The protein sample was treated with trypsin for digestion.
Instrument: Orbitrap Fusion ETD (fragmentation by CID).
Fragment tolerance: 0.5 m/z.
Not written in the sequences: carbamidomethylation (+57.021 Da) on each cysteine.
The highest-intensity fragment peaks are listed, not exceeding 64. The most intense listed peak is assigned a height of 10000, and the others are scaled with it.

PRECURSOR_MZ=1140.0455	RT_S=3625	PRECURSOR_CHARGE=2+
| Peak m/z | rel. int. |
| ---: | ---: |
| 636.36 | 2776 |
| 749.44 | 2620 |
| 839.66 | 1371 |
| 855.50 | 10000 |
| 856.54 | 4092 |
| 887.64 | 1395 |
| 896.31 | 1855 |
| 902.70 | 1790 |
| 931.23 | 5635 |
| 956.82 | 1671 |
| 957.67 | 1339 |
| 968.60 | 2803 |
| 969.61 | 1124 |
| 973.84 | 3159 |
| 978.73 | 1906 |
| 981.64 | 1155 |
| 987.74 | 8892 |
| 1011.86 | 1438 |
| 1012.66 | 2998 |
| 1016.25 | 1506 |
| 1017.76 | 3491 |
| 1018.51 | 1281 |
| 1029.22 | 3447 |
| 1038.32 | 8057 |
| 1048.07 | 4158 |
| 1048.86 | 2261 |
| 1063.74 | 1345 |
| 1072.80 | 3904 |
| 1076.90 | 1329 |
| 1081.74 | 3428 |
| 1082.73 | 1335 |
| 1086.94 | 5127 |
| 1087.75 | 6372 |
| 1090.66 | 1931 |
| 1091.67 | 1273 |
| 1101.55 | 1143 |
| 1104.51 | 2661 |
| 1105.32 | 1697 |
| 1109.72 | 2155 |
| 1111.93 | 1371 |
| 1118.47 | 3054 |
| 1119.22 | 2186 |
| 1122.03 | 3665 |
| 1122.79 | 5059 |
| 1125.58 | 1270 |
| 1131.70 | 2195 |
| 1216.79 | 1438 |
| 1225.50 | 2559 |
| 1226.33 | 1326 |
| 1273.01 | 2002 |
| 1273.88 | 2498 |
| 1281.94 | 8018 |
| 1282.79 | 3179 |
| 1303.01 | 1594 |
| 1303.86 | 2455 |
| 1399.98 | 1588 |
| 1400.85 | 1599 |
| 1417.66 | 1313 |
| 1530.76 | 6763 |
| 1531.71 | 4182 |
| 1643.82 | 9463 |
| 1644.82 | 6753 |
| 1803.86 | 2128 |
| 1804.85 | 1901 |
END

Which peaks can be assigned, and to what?
  636.36 y6
  749.44 y7
  931.23 b16^2
  987.74 b17^2
  1038.32 b18^2 or y18-H2O^2
  1081.74 b19^2
  1104.51 y19^2
  1417.66 b12
  1530.76 b13
  1531.71 b13 13C
  1643.82 b14
  1644.82 b14 13C
  1803.86 b15
  1804.85 b15 13C

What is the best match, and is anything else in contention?
  ADQELLMYSHDNIICGITSV | 90%

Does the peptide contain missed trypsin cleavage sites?
Zero.